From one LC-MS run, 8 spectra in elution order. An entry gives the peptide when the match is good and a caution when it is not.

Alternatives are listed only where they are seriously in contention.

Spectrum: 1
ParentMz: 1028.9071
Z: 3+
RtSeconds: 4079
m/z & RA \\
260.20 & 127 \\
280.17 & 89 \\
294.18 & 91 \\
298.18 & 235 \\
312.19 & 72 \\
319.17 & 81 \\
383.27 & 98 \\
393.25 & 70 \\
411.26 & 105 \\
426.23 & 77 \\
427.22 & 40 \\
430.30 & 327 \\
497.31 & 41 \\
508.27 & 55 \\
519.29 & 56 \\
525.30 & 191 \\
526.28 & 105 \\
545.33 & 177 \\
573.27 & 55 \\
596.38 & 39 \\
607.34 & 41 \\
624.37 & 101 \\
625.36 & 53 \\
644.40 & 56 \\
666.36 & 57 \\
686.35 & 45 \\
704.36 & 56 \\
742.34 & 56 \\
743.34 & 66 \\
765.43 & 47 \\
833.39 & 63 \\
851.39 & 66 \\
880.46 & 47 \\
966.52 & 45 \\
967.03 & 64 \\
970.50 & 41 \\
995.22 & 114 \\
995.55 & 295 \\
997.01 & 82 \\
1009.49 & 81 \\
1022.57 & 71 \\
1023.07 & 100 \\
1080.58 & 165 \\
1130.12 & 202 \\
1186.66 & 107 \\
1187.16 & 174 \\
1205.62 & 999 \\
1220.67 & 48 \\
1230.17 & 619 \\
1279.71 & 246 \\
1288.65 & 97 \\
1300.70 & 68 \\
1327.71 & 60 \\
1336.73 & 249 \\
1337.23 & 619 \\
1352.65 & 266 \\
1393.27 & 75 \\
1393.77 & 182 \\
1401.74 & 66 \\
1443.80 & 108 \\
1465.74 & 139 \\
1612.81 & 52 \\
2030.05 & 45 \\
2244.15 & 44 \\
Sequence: VPTINVSLVDLSFVAARPTTVEEVN(+0.98)GILK with an M+2 precursor
Estimated probability: 90%
Chemical formula: C139H232N34O44 | Intensity explained: 66%
Annotation: 1337.23 [y25++ isotope] | 1230.17 [y23++] | 430.30 [y4] | 995.55 [y28+++ isotope] | 1336.73 [y25++] | 1279.71 [y24++] | 298.18 [b3] | 1130.12 [y21++] | 525.30 [b5] | 1393.77 [y26++ isotope] | 545.33 [y5] | 1187.16 [y22++ isotope] | 1080.58 [y20++] | 260.20 [y2] | 995.22 [y28+++] | 1443.80 [y27++] | 1186.66 [y22++] | 411.26 [b4] | 624.37 [b6] | 1023.07 [y19++] | 383.27 [a4] | 294.18 [internal-PTI-H2O] | 280.17 [b3-H2O] | 426.23 [internal-PTIN] | 1393.27 [y26++] | 312.19 [internal-PTI] | 1022.57 [precursor-NH3+++] | 393.25 [b4-H2O] | 1300.70 [y12] | 967.03 [y18++ isotope] | 1327.71 [y25-H2O++] | 644.40 [y6] | 508.27 [b5-NH3] | 966.52 [y18++] | 497.31 [a5] | 607.34 [b6-NH3] | 596.38 [a6]

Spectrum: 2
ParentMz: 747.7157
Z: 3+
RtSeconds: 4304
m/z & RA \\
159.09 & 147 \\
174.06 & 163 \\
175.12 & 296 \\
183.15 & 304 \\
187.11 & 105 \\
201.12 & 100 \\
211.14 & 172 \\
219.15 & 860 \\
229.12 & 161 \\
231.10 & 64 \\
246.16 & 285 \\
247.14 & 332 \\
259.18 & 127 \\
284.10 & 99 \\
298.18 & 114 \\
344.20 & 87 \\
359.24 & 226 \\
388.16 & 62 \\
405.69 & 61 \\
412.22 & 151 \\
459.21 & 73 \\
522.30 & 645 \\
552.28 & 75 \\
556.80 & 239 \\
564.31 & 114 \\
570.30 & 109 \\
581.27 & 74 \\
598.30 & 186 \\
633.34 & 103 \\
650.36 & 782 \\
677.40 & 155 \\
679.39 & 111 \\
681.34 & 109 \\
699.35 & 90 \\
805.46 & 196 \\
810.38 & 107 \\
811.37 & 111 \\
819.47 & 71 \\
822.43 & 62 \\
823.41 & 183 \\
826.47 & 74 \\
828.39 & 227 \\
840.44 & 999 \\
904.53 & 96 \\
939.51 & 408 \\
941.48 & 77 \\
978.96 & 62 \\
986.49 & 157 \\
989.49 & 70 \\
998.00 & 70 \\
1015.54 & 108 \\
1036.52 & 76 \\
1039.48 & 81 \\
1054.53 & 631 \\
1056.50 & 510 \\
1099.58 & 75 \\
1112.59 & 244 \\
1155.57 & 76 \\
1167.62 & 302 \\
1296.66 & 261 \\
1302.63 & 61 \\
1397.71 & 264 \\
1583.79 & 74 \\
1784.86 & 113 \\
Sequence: VFPISNWTELDVW(+3.99)QYIAR
Estimated probability: 90%
Chemical formula: C106H153N25O29 | Intensity explained: 70% | Organism: Cupriavidus necator
Annotation: 840.44 [y6] | 219.15 [a2] | 650.36 [y5] | 522.30 [y4] | 1054.53 [y8] | 939.51 [y7] | 247.14 [b2] | 183.15 [internal-PI-CO] | 1167.62 [y9] | 175.12 [y1] | 246.16 [y2] | 1397.71 [y11] | 1296.66 [y10] | 359.24 [y3] | 598.30 [internal-PISNW] | 823.41 [y6-NH3] | 211.14 [internal-PI] | 229.12 [internal-LD] | 412.22 [internal-PISN] | 159.09 [imm. W] | 298.18 [internal-PIS] | 1784.86 [y14] | 633.34 [y5-NH3] | 201.12 [internal-IS] | 699.35 [internal-PISNWT] | 344.20 [b3] | 1036.52 [y8-H2O] | 581.27 [internal-VW(+3.99)QY] | 1583.79 [y12] | 459.21 [internal-TELD] | 998.00 [y16++] | 989.49 [y16-NH3++] | 231.10 [internal-TE] | 388.16 [internal-SNW] | 1302.63 [b11]

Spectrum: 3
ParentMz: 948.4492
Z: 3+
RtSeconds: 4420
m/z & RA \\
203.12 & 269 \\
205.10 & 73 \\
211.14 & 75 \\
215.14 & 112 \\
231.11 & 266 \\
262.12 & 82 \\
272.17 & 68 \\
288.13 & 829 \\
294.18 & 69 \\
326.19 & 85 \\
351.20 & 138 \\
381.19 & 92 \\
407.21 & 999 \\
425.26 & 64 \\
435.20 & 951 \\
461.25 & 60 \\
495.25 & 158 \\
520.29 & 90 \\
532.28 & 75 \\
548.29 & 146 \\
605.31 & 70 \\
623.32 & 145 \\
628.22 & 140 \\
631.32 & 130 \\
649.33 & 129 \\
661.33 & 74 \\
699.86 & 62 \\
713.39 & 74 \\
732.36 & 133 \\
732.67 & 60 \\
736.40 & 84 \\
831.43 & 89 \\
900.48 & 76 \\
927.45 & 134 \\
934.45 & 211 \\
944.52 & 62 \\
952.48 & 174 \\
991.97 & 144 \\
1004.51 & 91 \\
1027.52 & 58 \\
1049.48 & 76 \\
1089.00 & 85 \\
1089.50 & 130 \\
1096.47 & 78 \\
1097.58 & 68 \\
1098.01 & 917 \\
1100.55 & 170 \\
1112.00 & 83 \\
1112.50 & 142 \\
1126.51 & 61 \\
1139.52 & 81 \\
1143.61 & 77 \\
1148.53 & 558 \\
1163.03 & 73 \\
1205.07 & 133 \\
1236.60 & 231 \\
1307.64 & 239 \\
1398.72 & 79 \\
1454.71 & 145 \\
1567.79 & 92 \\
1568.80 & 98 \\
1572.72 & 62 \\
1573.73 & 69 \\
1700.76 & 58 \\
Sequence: (+26.02)-GFGFITPDDGGADLFAHFSEIQGSGFK
Estimated probability: 90%
Intensity explained: 75% | Organism: Cupriavidus necator
Annotation: 407.21 [a4] | 435.20 [b4] | 1098.01 [y21++] | 288.13 [b3] | 1148.53 [y22++] | 203.12 [a2] | 231.11 [b2] | 1307.64 [y12] | 1236.60 [y11] | 934.45 [y18++] | 952.48 [y9] | 495.25 [y5] | 548.29 [b5] | 1454.71 [y13] | 623.32 [y6] | 991.97 [y19++] | 351.20 [y3] | 1205.07 [y23++] | 631.32 [b6-H2O] | 1089.50 [y21-NH3++] | 649.33 [b6] | 215.14 [internal-IT] | 1568.80 [y14 isotope] | 1567.79 [y14] | 520.29 [a5] | 1089.00 [y21-H2O++] | 736.40 [y7] | 1139.52 [y22-H2O++] | 1049.48 [y20++] | 205.10 [internal-FG] | 605.31 [y6-H2O] | 294.18 [y2]

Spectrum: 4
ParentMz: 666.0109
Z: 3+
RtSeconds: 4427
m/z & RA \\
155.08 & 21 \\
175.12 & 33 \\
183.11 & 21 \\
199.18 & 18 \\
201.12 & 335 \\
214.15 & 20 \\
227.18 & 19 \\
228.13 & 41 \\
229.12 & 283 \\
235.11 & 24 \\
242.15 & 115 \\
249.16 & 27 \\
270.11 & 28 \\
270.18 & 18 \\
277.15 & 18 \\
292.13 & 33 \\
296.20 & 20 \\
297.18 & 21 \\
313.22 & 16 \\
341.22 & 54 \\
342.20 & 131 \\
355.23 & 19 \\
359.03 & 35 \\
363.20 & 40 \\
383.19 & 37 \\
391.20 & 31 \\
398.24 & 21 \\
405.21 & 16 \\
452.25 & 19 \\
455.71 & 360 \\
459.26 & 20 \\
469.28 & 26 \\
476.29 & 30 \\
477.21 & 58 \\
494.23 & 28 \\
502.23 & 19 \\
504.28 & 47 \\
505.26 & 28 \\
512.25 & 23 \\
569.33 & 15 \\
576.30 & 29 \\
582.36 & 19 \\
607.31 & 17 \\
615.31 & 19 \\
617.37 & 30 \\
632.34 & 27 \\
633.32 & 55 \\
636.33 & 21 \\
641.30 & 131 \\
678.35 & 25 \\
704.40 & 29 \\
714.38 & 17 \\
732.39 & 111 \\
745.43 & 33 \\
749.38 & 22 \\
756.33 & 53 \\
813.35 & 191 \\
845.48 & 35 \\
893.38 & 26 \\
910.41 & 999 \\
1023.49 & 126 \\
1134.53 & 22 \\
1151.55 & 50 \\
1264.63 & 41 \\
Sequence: DLLYAGVLQLPGDFW(+31.99)TR
Estimated probability: 90%
Chemical formula: C93H138N22O27 | Intensity explained: 88% | Organism: Cupriavidus necator
Annotation: 910.41 [y7] | 455.71 [y7++] | 201.12 [a2] | 229.12 [b2] | 813.35 [y6] | 641.30 [y4] | 342.20 [b3] | 1023.49 [y8] | 242.15 [internal-LQ] | 732.39 [b7] | 477.21 [y3-NH3] | 633.32 [b6] | 341.22 [internal-VLQ] | 756.33 [y5] | 1151.55 [y9] | 228.13 [internal-AGV] | 1264.63 [y10] | 383.19 [internal-LPGD] | 845.48 [b8] | 175.12 [y1] | 292.13 [internal-YAG] | 391.20 [internal-YAGV] | 704.40 [a7] | 576.30 [b5] | 270.11 [internal-PGD] | 505.26 [b4] | 494.23 [y3] | 249.16 [internal-LY-CO] | 893.38 [y7-NH3] | 235.11 [internal-YA] | 512.25 [y8++] | 1134.53 [y9-NH3] | 155.08 [internal-PG] | 398.24 [internal-GVLQ] | 214.15 [internal-LQ-CO] | 227.18 [internal-LL] | 615.31 [b6-H2O] | 355.23 [internal-LQL] | 270.18 [internal-GVL] | 199.18 [internal-LL-CO] | 277.15 [internal-LY] | 714.38 [b7-H2O] | 405.21 [internal-LYAG]

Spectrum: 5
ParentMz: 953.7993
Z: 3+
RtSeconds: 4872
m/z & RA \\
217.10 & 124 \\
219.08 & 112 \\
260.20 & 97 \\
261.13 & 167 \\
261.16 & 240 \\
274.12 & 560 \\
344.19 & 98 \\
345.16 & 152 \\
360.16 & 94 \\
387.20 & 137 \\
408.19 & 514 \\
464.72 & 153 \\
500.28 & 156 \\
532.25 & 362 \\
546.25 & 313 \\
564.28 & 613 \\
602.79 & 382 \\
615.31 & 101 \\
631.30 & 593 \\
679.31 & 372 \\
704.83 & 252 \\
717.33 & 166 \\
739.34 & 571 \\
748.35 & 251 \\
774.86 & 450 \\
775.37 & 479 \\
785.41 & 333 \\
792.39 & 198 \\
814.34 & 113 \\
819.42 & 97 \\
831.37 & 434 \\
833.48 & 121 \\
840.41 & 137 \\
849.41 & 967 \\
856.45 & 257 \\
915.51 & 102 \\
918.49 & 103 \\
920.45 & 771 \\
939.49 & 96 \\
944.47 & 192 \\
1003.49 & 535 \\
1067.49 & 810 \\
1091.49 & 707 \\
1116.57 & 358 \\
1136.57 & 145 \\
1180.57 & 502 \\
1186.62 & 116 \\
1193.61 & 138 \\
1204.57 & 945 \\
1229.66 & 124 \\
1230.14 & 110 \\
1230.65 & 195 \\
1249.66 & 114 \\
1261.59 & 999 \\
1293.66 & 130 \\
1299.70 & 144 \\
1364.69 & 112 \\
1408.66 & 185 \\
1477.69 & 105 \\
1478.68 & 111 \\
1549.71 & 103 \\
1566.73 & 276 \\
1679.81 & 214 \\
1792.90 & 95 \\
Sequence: PFDPLM(+15.99)NPYLGFSALLM(+31.99)AGLDGVMNK
Estimated probability: 35%
Annotation: 1261.59 [b11] | 1204.57 [b10] | 1067.49 [y10] | 1091.49 [b9] | 1180.57 [y11] | 831.37 [b7] | 1566.73 [b14] | 261.16 [y2] | 1679.81 [b15] | 1408.66 [b12] | 717.33 [b6] | 1293.66 [y12] | 814.34 [b7-NH3] | 1364.69 [y13] | 1478.68 [b13-NH3] | 1477.69 [b13-H2O] | 1549.71 [b14-NH3] | 1792.90 [b16] | 360.16 [b3]

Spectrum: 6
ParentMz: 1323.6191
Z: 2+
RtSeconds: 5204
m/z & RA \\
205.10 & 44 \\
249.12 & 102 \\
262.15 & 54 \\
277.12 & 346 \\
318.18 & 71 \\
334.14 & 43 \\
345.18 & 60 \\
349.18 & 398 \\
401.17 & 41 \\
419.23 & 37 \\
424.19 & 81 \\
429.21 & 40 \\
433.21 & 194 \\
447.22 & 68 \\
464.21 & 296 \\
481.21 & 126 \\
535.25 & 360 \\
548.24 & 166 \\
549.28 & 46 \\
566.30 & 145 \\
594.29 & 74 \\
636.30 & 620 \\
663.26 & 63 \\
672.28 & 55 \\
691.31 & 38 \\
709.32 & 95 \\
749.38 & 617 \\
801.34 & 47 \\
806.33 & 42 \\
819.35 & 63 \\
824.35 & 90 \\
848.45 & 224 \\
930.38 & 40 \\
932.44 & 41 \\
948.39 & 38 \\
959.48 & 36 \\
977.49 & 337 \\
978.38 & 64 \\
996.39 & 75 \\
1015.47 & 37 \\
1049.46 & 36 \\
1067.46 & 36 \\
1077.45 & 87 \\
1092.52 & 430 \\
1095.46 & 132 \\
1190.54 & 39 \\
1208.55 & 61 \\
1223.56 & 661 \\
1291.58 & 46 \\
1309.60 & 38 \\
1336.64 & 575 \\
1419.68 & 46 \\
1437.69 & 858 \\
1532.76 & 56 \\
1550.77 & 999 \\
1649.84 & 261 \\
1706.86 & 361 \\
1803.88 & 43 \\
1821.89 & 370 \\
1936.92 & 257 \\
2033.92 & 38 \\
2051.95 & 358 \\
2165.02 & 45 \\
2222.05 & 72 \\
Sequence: FEFGLDDN(+0.98)GVLTLMDEVLTADSSR with an M+1 precursor
Estimated probability: 90%
Chemical formula: C114H177N27O43S | Intensity explained: 93% | Organism: Cupriavidus necator
Annotation: 1550.77 [y14] | 1437.69 [y13] | 1223.56 [y11] | 636.30 [y6] | 749.38 [y7] | 1336.64 [y12] | 1092.52 [y10] | 349.18 [y3] | 1821.89 [y17] | 1706.86 [y16] | 535.25 [y5] | 2051.95 [y19] | 277.12 [b2] | 977.49 [y9] | 464.21 [y4] | 1649.84 [y15] | 1936.92 [y18] | 848.45 [y8] | 433.21 [internal-FGLD] | 566.30 [a5] | 1095.46 [b10] | 481.21 [b4] | 249.12 [a2] | 709.32 [b6] | 824.35 [b7] | 1077.45 [b10-H2O] | 424.19 [b3] | 996.39 [b9] | 594.29 [b5] | 2222.05 [y21] | 318.18 [internal-FGL] | 447.22 [internal-EFGL] | 978.38 [b9-H2O] | 1208.55 [b11] | 1532.76 [y14-H2O] | 262.15 [y2] | 1291.58 [b12-H2O] | 1419.68 [y13-H2O] | 2165.02 [y20] | 205.10 [internal-FG] | 1803.88 [y17-H2O] | 334.14 [internal-EFG] | 806.33 [b7-H2O] | 401.17 [internal-GLDD] | 1190.54 [b11-H2O] | 1309.60 [b12] | 691.31 [b6-H2O] | 2033.92 [y19-H2O] | 959.48 [y9-H2O] | 1067.46 [a10]

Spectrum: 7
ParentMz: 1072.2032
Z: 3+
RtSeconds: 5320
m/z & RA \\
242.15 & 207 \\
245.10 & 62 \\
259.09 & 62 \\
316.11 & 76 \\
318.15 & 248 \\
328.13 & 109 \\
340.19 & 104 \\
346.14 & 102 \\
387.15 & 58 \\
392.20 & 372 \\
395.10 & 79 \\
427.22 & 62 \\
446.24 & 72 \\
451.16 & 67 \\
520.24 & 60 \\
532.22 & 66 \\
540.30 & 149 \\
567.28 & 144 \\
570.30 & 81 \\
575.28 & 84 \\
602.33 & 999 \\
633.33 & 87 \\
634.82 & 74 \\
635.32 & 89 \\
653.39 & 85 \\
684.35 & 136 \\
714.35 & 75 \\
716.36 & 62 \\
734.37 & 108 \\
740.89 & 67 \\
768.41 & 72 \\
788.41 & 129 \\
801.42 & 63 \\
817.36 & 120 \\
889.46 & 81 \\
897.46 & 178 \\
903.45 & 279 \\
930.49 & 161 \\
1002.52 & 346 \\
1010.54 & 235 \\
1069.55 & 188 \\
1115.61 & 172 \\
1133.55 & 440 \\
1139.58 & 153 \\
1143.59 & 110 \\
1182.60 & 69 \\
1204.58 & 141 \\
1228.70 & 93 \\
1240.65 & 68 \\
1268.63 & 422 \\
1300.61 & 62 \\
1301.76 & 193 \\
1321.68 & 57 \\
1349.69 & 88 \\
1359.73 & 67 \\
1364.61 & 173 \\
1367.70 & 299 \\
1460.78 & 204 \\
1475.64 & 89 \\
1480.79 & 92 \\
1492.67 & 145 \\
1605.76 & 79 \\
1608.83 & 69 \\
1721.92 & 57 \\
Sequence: SPIELLDEIEEVLQIQC(+57.02)APM(+15.99)TWPIGMGK with an M+1 precursor
Estimated probability: 95%
Chemical formula: C142H229N33O45S3 | Intensity explained: 65% | Organism: Cupriavidus necator
Annotation: 602.33 [y6] | 1133.55 [y10] | 1268.63 [b11] | 392.20 [y4] | 1367.70 [b12] | 318.15 [y3-NH3] | 1010.54 [b9] | 242.15 [internal-LQ] | 1069.55 [y10-CH4SO] | 897.46 [b8] | 1364.61 [y12] | 1139.58 [b10] | 540.30 [b5] | 1492.67 [y13] | 567.28 [y10++] | 1204.58 [y11] | 788.41 [y7] | 328.13 [internal-PM(+15.99)T-H2O] | 340.19 [internal-PIE] | 346.14 [internal-PM(+15.99)T] | 1480.79 [b13] | 1475.64 [y13-NH3] | 1349.69 [b12-H2O] | 653.39 [b6] | 889.46 [y8] | 1605.76 [y14] | 768.41 [b7] | 1608.83 [b14] | 532.22 [internal-PM(+15.99)TW] | 427.22 [b4] | 259.09 [internal-EE] | 245.10 [internal-PM(+15.99)] | 1300.61 [y12-CH4SO] | 1721.92 [b15]

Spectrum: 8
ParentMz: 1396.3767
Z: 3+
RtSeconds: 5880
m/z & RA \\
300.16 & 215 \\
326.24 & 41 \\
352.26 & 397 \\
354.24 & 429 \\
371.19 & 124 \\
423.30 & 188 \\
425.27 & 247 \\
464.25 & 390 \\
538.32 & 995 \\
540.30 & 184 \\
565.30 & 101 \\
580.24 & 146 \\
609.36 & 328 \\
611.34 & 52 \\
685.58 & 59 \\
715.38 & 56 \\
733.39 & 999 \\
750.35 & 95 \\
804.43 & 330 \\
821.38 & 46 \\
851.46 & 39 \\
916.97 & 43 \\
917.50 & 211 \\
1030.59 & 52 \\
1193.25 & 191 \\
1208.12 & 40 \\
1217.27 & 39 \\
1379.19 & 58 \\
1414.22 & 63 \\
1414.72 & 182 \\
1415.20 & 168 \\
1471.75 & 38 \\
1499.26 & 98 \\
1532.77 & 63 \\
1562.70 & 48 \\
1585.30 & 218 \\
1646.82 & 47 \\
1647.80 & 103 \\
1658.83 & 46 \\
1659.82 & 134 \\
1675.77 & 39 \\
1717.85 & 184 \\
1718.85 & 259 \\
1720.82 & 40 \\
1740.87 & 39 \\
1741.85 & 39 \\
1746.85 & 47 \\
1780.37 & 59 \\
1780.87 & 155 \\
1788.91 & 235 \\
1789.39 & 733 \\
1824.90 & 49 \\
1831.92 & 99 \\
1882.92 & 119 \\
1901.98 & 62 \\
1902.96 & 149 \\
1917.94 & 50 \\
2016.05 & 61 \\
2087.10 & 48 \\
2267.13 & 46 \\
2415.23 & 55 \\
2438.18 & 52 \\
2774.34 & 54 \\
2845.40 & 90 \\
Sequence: (+27.99)-VLLADAPYFGDGLAENVAEQALAIANDYSHILAPATPYGK
Estimated probability: 35%
Annotation: 733.39 [y7] | 354.24 [b3] | 464.25 [y4] | 804.43 [y8] | 1718.85 [b33-H2O++] | 425.27 [b4] | 1788.91 [y34++] | 1585.30 [y31++] | 300.16 [internal-LAD] | 917.50 [y9] | 1717.85 [y16] | 540.30 [b5] | 1414.72 [y27++ isotope] | 1780.87 [y34-NH3++ isotope] | 580.24 [internal-PYFGD] | 371.19 [internal-LADA] | 565.30 [y5] | 1499.26 [y29++] | 1414.22 [y27++] | 1532.77 [y14] | 1901.98 [y18] | 1780.37 [y34-NH3++] | 715.38 [y7-H2O] | 611.34 [b6] | 1030.59 [y10] | 1646.82 [y15] | 1658.83 [y32++] | 326.24 [a3]

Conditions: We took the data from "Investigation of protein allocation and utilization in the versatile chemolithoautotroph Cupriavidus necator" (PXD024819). The sample under study is from Cupriavidus necator H16. Enzymatic digestion was performed using trypsin. Peptides were fragmented with HCD and the spectra were recorded on Q Exactive HF.